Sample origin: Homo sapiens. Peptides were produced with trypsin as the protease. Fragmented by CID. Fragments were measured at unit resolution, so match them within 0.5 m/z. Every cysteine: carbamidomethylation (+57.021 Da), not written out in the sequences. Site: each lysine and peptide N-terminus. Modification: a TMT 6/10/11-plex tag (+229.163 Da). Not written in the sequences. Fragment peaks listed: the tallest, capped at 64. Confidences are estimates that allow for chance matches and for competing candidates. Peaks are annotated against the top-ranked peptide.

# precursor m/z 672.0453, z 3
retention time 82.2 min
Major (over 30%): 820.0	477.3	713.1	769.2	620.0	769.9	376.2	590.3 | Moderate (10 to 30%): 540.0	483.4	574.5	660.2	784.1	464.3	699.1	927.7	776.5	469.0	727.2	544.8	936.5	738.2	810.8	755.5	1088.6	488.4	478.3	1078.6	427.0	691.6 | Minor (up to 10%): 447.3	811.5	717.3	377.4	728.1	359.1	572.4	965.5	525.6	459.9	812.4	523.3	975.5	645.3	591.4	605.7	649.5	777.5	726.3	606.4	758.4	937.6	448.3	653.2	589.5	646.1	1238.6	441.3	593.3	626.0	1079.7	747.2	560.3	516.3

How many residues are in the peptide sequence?
12 residues long.

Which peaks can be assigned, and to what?
376.2 y1 +K
477.3 y2 +T
590.3 y3 +L
776.5 y4 +W
936.5 y5 +C
469.0 y5 2+
427.0 b5 2+
965.5 b6 +I
483.4 b6 2+
1078.6 b7 +I
540.0 b7 2+
1238.6 b8 +C
620.0 b8 2+
713.1 b9 2+ +W
769.2 b10 2+ +L
820.0 b11 2+ +T
359.1 y1-NH3
572.4 y3-H2O
758.4 y4-H2O
516.3 y6-H2O 2+
810.8 b11-H2O 2+
377.4 y1 13C
478.3 y2 13C
777.5 y4 13C
937.6 y5 13C
1079.7 b7 13C

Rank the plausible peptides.
HQLDEIICWLTK - 99%

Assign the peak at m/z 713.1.
m/z 713.1: b9 2+, the first 9 residues (HQLDEIICW), charge 2+.

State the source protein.
Utrophin (UTRN, P46939), residues 2091 to 2102.

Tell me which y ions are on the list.
y1, y2, y3, y4 and y5.

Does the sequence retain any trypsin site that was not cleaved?
No missed sites.